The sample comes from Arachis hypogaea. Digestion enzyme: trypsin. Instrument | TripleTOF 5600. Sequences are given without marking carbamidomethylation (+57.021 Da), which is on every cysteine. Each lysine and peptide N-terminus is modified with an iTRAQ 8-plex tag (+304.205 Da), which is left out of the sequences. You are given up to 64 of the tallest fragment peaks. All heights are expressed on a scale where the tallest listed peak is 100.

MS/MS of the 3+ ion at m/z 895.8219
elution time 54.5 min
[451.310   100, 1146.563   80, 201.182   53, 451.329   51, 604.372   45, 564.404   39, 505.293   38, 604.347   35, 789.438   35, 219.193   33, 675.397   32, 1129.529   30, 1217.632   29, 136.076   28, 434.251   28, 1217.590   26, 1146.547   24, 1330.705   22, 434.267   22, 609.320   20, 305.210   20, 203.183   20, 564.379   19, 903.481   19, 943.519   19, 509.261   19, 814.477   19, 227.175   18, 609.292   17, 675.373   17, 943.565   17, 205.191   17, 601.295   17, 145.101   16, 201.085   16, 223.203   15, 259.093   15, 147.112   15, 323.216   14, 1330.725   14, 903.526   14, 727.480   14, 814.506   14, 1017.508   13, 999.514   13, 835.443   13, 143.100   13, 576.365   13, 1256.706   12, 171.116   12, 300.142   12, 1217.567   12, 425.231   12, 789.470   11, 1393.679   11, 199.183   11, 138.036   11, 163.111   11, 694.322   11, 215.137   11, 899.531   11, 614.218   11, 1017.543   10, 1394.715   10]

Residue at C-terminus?
K, lysine.

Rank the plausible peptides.
EAVANNNEAIVAELESYLK
Match probability: 0.99
Could also be: n/a

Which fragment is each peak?
136.076 is imm(Y), 201.085 is internal EA, 305.210 is intact tag, 434.251 is b1, 451.310 is y1, 505.293 is b2, 564.404 is y2, 576.365 is a3, 604.372 is b3, 675.397 is b4, 727.480 is y3, 789.438 is b5, 814.506 is y4, 903.481 is b6, 999.514 is b7-H2O, 1017.543 is b7, 1129.529 is b8-NH3, 1146.563 is b8, 1217.590 is b9, 1256.706 is y8, 1330.705 is b10

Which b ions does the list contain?
b1, b2, b3, b4, b5, b6, b7, b8, b9 and b10.